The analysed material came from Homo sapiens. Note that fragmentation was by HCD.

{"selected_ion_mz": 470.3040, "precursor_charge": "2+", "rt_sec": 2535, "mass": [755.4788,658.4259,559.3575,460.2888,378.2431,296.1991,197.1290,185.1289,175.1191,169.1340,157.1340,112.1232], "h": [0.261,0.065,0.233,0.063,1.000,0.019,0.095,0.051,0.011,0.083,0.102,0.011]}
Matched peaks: a2 (157.13) | int PV-CO (169.13) | y1 (175.12) | b2 (185.13) | int PV (197.13) | int PVV (296.20) | y7 2+ (378.24) | y4 (460.29) | y5 (559.36) | y6 (658.43) | y7 (755.48)
Possible identities:
* ALPVVSVVR	0.99
Modifications: none; Chemical formula: C43H78N12O11; Calculated monoisotopic mass: 938.5913 Da; Error: +2.3 ppm; Share of listed intensity explained: 99%; From protein: Exosome complex component CSL4 (EXOSC1, Q9Y3B2); Position in protein: 49-57; Organism: Homo sapiens; Order not fixed by the main ion series: A1-L2, S6-V8